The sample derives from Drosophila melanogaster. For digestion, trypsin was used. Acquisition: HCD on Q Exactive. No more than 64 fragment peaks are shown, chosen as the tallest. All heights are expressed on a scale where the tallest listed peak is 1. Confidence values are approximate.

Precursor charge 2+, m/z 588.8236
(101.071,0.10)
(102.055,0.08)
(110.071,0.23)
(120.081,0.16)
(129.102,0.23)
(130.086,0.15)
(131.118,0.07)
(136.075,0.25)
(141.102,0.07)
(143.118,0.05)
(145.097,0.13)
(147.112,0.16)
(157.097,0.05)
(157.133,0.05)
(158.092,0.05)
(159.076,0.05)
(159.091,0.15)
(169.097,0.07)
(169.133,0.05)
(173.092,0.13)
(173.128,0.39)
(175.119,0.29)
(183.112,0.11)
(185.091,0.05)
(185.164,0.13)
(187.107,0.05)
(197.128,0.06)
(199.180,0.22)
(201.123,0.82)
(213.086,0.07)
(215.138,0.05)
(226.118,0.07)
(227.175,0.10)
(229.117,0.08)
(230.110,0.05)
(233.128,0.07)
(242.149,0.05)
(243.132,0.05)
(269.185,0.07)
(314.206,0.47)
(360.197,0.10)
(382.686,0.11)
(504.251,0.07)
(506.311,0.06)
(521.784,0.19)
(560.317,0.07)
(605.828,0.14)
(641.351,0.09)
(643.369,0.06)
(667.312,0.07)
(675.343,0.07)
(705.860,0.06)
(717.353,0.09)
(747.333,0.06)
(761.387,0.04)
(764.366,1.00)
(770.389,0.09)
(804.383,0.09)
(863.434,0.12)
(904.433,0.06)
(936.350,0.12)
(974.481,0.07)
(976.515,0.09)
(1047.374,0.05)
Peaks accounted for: 175.119: y1 +R, 504.251: y4 +NTN, 667.312: y5 +Y, 764.366: y6 +P, 382.686: y6 2+, 863.434: y7 +V, 976.515: y8 +L, 201.123: b2 +SL, 314.206: b3 +L, 158.092: y1-NH3, 747.333: y6-NH3, 183.112: b2-H2O, 173.128: a2, 169.133: int(VP-CO), 197.128: int(VP), 199.180: int(LL-CO), 227.175: int(LL), 136.075: Y immonium
Candidate: SLLVPYNTNR, firm
Molecular formula: C52H85N15O16
Matched intensity: 51%
Backbone bonds with an ion: 6 of 9
Protein match: Hexamethylene bisacetamide inducible, isoform B (Hexim, Q8INF6)
Protein positions: 103-112
Species: Drosophila melanogaster
Neutral mass: 1175.633 Da
Order not fixed by the main ion series: S1-L2, N7-N9